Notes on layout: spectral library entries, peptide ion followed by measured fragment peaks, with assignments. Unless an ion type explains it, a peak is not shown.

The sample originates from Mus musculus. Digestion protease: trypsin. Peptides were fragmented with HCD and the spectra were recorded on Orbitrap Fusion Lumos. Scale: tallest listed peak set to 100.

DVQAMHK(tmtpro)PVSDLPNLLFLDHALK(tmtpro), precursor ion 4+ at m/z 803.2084
101.071[12] "Imm-Q";
110.071[53] "Imm-H";
120.081[25] "Imm-F";
169.134[13] "PV-CO internal";
187.108[32] "a2";
197.128[11] "PV internal";
212.103[21] "PN internal";
215.102[17] "b2";
305.214[83] "whole tag";
325.188[22] "LPN internal";
343.162[43] "b3";
386.752[28] "y4++";
399.187[27] "PVSD internal";
414.198[80] "b4";
438.272[15] "LPNL internal";
451.320[100] "y1";
512.270[14] "PVSDL internal";
545.238[14] "b5";
557.805[84] "b7++";
564.404[89] "y2";
570.370[23] "HK(tmtpro) internal";
574.343[13] "y7++";
635.441[74] "y3";
654.303[12] "a6";
682.300[36] "b6";
701.411[14] "MHK(tmtpro) internal";
756.894[41] "b11++";
772.506[36] "y4";
792.977[46] "y11++";
813.439[33] "b12++";
887.528[41] "y5";
918.984[34] "b14++";
950.542[15] "y14++";
975.527[20] "b15++";
1000.616[27] "y6";
1048.605[33] "y16++";
1114.603[16] "b7";
1147.674[24] "y7";
1260.764[19] "y8";
1584.941[20] "y11"
Chance of being right: 99%

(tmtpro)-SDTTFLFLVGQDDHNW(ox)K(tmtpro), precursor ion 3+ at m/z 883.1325
101.071[10] "Imm-Q";
110.071[29] "Imm-H";
120.081[100] "Imm-F";
261.161[16] "FL internal";
305.215[25] "whole tag";
451.320[99] "y1";
452.751[18] "y4++";
608.323[25] "b3";
653.398[34] "y2";
660.324[19] "y8++";
691.359[16] "b4-H2O";
709.371[38] "b4";
767.436[46] "y3";
856.437[80] "b5";
877.459[34] "precursor-NH3+++";
904.492[21] "y4";
969.521[91] "b6";
1116.587[68] "b7";
1229.678[27] "b8";
1319.626[35] "y8";
1328.753[17] "b9"
Chance of being right: 90%